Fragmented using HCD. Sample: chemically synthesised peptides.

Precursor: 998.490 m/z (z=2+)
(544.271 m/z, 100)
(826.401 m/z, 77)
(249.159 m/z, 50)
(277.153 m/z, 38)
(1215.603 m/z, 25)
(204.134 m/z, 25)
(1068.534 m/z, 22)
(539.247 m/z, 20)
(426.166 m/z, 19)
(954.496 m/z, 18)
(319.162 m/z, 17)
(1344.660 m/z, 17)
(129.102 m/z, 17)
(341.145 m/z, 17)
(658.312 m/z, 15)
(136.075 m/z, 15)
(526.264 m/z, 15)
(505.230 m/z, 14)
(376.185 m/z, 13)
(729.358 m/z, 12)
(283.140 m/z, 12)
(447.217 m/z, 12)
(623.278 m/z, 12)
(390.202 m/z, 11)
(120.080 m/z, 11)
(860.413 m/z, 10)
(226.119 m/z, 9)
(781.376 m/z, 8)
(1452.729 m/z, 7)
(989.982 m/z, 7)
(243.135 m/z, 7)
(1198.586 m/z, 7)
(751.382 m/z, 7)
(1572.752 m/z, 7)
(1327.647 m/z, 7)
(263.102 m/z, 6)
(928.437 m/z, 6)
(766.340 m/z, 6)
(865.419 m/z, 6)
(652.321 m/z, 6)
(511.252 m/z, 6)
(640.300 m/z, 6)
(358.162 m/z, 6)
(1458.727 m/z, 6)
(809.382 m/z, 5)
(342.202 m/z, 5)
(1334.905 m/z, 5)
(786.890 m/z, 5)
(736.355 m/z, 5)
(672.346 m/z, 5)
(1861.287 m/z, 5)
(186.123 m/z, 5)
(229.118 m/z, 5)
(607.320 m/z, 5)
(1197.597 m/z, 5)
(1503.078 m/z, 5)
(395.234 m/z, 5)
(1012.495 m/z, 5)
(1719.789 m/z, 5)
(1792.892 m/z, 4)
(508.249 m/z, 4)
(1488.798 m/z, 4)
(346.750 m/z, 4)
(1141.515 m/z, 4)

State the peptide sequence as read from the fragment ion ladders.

Precursor m/z 998.490, charge 2+, neutral mass 1994.965 Da.

y series, read from the C-terminus, starting from water plus a proton (19.018):
y2 204.134: +185.116 = maybe G + K; order not shown
y3 319.162: +115.028 = D
y4 390.202: +71.040 = A
y5 447.217: +57.015 = G
y6 544.271: +97.054 = P
y7 658.312: +114.041 = N
y8 729.358: +71.046 = A
y9 826.401: +97.043 = P
y10 954.496: +128.095 = K
y11 1068.534: +114.038 = N
y12 1215.603: +147.069 = F
y13 1344.660: +129.057 = E
y15 1572.752: +228.092 = maybe D + L/I, or E + V, or M + P, or N + N; order not shown
The gap from the last y ion to the whole peptide (MH+) is 423.22, which corresponds to an unread stretch

The b series goes from the N-terminus, and its starting value is a proton (1.007):
b2 277.153: +276.146 = maybe L/I + Y; order not shown
b4 539.247: +262.094 = maybe D + F, or M + M; order not shown
b5 652.321: +113.074 = L/I
b6 781.376: +129.055 = E
b7 928.437: +147.061 = F

Joining the ladders at b 277.153 and y 1572.752: 147.08 = F
Joining the ladders at b 539.247 and y 1572.752: 115.02 = D

Partial sequence: [276.146]FDLEFNKPANPGAD[185.116]. Any L could be I.

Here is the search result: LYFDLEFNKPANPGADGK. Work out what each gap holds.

Gap 276.146 -> LY (276.147)
Gap 185.116 -> GK (185.116)
Whole peptide: calculated 1994.974 Da, measured 1994.965.

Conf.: 0.99
Labelled peaks:
immonium F 120.080
y1-H2O+ 129.102
immonium Y 136.075
y2-H2O+ 186.123
y2+ 204.134
internal PGA 226.119
internal DL 229.118
internal LE 243.135
a2+ 249.159
internal FD 263.102
b2+ 277.153
internal PAN 283.140
y3+ 319.162
internal PGAD 341.145
internal DLE 358.162
internal FDL 376.185
y4+ 390.202
internal YFD 426.166
y5+ 447.217
internal FDLE 505.230
internal PANPGA 508.249
a4+ 511.252
y6-H2O+ 526.264
b4+ 539.247
y6+ 544.271
y7-H2O+ 640.300
b5+ 652.321
y7+ 658.312
y8+ 729.358
b6+ 781.376
y15++ 786.890
y9-NH3+ 809.382
y9+ 826.401
y16++ 860.413
b7+ 928.437
y10+ 954.496
p-NH3++ 989.982
y11+ 1068.534
y12-H2O+ 1197.597
y12-NH3+ 1198.586
y12+ 1215.603
y13-NH3+ 1327.647
y13+ 1344.660
b12+ 1452.729
y15+ 1572.752